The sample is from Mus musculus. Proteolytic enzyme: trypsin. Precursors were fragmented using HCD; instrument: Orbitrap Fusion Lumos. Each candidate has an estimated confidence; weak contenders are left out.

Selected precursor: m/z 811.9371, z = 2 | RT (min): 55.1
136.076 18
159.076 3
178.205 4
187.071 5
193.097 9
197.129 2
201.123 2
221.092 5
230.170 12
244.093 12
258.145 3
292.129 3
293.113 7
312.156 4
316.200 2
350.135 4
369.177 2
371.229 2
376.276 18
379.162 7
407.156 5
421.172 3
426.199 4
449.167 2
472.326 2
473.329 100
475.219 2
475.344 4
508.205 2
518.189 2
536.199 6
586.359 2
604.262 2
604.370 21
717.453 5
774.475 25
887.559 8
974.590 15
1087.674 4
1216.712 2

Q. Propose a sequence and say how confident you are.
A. {"DAGYEISLGLMPK(tmt)": "near certain, 99%"}

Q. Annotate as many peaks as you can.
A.
| m/z | ion |
|---|---|
| 473.329 | y2 |
| 774.475 | y5 |
| 604.370 | y3 |
| 376.276 | y1 |
| 136.076 | Imm-Y |
| 974.590 | y7 |
| 230.170 | intact tag |
| 244.093 | b3 |
| 193.097 | int. GY-CO |
| 887.559 | y6 |
| 379.162 | a4 |
| 293.113 | int. YE |
| 536.199 | b5 |
| 717.453 | y4 |
| 221.092 | int. GY |
| 187.071 | b2 |
| 407.156 | b4 |
| 350.135 | int. GYE |
| 1087.674 | y8 |
| 421.172 | int. AGYE |
| 258.145 | int. SLG |
| 159.076 | a2 |
| 292.129 | int. AGY |
| 508.205 | a5 |
| 518.189 | b5-H2O |
| 371.229 | int. ISLG |
| 201.123 | int. IS |
| 586.359 | y3-H2O |
| 1216.712 | y9 |

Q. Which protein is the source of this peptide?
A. Alpha-aminoadipic semialdehyde synthase, mitochondrial (Aass, Q99K67), residues 200 to 212.

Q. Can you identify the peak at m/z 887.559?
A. m/z 887.559 corresponds to y6, i.e. the last 6 residues (LGLMPK), charge 1+.

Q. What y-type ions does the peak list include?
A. y1, y2, y3, y4, y5, y6, y7, y8 and y9.